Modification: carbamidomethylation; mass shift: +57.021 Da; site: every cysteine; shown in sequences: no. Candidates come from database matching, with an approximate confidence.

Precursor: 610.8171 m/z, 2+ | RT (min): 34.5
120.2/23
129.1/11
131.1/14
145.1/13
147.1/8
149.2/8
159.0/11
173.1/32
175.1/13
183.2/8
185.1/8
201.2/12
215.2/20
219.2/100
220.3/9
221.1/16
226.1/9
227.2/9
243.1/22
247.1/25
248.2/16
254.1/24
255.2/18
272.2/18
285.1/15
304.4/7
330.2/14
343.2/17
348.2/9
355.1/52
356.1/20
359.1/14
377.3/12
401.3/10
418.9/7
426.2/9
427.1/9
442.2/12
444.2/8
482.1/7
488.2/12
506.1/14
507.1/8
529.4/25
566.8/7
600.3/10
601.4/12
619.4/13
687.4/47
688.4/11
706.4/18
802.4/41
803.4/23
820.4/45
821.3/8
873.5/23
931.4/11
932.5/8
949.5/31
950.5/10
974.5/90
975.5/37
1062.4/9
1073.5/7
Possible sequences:
1) FVTADSASVAPR [0.99]
Mods: none
Molecular formula: C53H85N15O18
Theoretical neutral mass: 1219.6197 Da
Precursor mass error: -0.0 ppm
Explained intensity: 52%
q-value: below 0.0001
Neutral mass: 1219.620 Da
Identified fragments:
y1	175.1
a2	219.2
b2	247.1
y2-H2O	254.1
y2	272.2
b3-H2O	330.2
y3	343.2
b3	348.2
b4-H2O	401.3
y4	442.2
y5	529.4
y6	600.3
y7	687.4
y7 iso1	688.4
y8	802.4
y8 iso1	803.4
y9	873.5
b10-H2O	931.4
b10-H2O iso1	932.5
b10	949.5
b10 iso1	950.5
y10	974.5
y10 iso1	975.5
y11	1073.5

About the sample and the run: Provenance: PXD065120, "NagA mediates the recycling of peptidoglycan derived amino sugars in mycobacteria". Source organism: Mycolicibacterium smegmatis. The sample: material: whole cells; medium: Middlebrook 7H9; time: mid-exponential phase (OD600 0.8); genotype: wild type. The proteins were cleaved with trypsin. For these measurements the instrument was Orbitrap Fusion. Expect fragment mass errors of up to 0.5 m/z.